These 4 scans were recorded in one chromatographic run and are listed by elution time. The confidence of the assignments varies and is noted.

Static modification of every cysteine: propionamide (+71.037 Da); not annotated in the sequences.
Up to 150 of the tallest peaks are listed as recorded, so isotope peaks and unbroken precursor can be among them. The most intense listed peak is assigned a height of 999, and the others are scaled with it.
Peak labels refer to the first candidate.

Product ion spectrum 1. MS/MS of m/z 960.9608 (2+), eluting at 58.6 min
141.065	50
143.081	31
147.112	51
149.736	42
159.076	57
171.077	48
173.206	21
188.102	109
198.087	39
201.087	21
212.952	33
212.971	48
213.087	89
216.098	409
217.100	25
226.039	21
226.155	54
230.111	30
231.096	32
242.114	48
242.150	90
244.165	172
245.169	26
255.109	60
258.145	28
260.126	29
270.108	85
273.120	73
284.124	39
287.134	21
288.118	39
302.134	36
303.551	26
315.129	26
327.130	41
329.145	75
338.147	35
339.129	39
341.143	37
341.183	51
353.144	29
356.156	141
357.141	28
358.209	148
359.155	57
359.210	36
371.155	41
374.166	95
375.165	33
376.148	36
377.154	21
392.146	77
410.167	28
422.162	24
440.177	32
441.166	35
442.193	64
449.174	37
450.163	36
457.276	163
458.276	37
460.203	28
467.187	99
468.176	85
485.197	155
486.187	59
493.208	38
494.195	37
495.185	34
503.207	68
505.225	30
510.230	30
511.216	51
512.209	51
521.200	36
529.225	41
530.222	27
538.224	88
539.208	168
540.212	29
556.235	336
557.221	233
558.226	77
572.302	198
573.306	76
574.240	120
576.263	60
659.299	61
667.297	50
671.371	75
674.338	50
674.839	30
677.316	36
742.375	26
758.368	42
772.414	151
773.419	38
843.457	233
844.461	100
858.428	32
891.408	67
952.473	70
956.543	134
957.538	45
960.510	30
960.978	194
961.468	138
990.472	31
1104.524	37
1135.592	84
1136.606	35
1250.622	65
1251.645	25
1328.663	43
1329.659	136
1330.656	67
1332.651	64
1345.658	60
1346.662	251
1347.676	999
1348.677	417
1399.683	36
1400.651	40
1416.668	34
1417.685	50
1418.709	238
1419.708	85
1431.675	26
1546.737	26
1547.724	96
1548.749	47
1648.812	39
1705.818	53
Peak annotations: none
Top hit: not identified

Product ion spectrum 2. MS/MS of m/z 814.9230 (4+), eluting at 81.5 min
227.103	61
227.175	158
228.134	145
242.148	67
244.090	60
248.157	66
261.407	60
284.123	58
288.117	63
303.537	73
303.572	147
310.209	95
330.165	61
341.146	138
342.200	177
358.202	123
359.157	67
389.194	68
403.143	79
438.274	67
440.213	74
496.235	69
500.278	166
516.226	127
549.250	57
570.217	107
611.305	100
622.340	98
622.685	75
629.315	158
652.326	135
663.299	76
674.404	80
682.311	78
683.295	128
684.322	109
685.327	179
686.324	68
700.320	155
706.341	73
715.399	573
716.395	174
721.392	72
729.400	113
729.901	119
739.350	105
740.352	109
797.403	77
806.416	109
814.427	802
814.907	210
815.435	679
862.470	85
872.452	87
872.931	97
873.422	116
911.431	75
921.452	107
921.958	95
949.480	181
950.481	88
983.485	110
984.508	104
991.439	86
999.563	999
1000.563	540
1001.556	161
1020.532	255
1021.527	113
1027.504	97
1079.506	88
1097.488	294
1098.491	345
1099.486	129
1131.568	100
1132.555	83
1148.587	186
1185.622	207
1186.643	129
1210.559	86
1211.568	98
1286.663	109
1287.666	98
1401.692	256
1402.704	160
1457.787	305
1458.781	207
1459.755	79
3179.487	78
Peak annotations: [(228.13, "GGI internal"), (242.15, "GAL internal"), (244.09, "EGG internal"), (248.16, "y2"), (284.12, "GPE internal"), (310.21, "VPL internal"), (341.15, "GPEG internal"), (358.20, "y7^2"), (570.22, "b5-17"), (682.31, "b6-18"), (683.30, "b6-17"), (700.32, "b6"), (715.40, "y7"), (729.40, "y14^2"), (729.90, "y14^2 M+1"), (739.35, "b7-18"), (740.35, "b7-18 M+1"), (862.47, "y8"), (949.48, "y9"), (950.48, "y9 M+1"), (1020.53, "y10"), (1021.53, "y10 M+1"), (1097.49, "b11"), (1098.49, "b11 M+1"), (1099.49, "b11 M+2"), (1131.57, "y11-17"), (1148.59, "y11"), (1210.56, "b12"), (1211.57, "b12 M+1"), (1457.79, "y14"), (1458.78, "y14 M+1")]
Top hit: QESNQIGPEGGILSSTTVPLVQASFPEGALTK as its M+1 isotope, probability 0.90

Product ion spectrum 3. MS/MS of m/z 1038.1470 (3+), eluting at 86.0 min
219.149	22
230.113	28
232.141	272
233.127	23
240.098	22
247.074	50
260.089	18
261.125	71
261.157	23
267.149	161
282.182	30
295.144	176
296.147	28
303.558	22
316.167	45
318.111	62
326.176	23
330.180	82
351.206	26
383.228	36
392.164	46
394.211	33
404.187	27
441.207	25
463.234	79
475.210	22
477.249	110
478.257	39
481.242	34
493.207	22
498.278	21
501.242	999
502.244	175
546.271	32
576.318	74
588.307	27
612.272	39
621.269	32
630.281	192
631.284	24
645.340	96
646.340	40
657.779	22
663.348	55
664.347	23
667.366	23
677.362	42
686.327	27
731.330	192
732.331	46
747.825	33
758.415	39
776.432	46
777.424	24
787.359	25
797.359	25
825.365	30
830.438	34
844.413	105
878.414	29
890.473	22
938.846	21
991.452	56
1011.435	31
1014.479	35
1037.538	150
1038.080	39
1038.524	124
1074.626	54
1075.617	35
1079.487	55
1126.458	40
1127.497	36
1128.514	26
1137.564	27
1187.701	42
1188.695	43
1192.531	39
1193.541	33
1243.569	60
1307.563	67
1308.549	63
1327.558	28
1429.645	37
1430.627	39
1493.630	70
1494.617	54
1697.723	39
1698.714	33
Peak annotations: [(230.11, "TQ internal"), (232.14, "y2"), (233.13, "PY-28 internal"), (261.13, "PY internal"), (267.15, "a2"), (295.14, "b2"), (296.15, "b2 M+1"), (392.16, "PYM internal"), (394.21, "b3"), (404.19, "y4"), (463.23, "b4-18"), (481.24, "b4"), (501.24, "y5"), (502.24, "y5 M+1"), (576.32, "b5-18"), (612.27, "y6-18"), (621.27, "PYMTQ internal"), (630.28, "y6"), (631.28, "y6 M+1"), (663.35, "b6-18"), (664.35, "b6-18 M+1"), (731.33, "y7"), (732.33, "y7 M+1"), (776.43, "b7-18"), (844.41, "y8"), (991.45, "y9"), (1014.48, "y10-64"), (1192.53, "y11"), (1193.54, "y11 M+1"), (1307.56, "y12"), (1493.63, "y13"), (1697.72, "y15"), (1698.71, "y15 M+1")]
Top hit: FFVSISLPYMTQGFWDNSM(ox)LTEPGDGR as its M+1 isotope, probability 0.98

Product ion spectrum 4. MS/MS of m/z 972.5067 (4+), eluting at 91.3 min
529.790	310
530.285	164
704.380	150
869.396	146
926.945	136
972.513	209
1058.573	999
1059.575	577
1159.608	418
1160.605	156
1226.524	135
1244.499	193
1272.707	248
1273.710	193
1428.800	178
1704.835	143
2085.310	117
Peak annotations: [(529.79, "y10^2"), (704.38, "y6"), (869.40, "b15-18^2"), (1058.57, "y10"), (1059.58, "y10 M+1"), (1159.61, "y11"), (1160.61, "y11 M+1"), (1226.52, "b10-18"), (1244.50, "b10"), (1272.71, "y12"), (1273.71, "y12 M+1"), (1428.80, "y14")]
Top hit: EEHPWVDYTSPSLITLLFTDLGVLTPSAVSDELIK as its M+1 isotope, probability 0.60 / other, probability 0.40

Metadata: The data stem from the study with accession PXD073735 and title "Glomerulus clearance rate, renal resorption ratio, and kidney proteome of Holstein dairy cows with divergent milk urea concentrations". The sample was prepared from Bos taurus. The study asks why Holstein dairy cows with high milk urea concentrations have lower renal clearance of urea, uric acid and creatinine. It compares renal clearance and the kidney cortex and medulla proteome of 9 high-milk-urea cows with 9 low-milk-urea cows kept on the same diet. Sample details: strain: German Holstein; material: kidney cortex and medulla; medium: total mixed ration, 15% crude protein. The sample was digested using trypsin. Mass spectrometer: Q Exactive HF.